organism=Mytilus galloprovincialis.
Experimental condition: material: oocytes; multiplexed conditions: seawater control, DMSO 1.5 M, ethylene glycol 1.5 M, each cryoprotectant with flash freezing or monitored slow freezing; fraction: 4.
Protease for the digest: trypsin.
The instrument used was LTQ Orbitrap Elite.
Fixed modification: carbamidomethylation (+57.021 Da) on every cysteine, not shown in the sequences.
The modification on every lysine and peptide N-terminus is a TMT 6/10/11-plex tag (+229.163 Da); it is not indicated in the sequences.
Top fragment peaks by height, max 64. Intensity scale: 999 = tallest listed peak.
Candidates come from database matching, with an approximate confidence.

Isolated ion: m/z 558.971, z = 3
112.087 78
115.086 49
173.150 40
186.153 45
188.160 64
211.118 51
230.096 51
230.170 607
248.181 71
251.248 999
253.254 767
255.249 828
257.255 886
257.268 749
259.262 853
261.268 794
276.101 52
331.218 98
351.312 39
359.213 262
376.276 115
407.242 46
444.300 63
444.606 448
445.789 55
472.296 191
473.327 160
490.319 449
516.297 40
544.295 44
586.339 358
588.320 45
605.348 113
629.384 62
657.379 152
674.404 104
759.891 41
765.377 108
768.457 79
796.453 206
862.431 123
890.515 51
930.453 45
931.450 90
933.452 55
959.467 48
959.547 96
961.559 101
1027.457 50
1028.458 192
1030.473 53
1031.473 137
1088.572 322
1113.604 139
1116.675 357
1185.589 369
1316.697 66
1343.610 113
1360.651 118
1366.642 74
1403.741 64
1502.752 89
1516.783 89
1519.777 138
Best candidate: EINARPCN(+0.98)KN, probability 0.95
Modified residues: deamidation on N8
Elemental formula: C64[13C]8H121N19[15N]2O22S
Theoretical neutral mass: 1673.8925 Da
Intensity explained: 26%
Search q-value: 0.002
From protein: RRM domain-containing protein (MGAL_10B057599, A0A8B6C968)
Location: 84-93
Taxon: Mytilus galloprovincialis
Observed mass: 1673.891 Da
Residues the ladder does not order: K9-N10
Ions assigned:
112.09	immonium R-NH3
230.17	tag ion
331.22	a1
359.21	b1
407.24	b5^2+
444.30	a2
472.30	b2
490.32	y2
586.34	b3
588.32	y3-NH3
605.35	y3
629.38	a4
657.38	b4
765.38	y4
796.45	b5-NH3
862.43	y5
1185.59	b8
1316.70	y9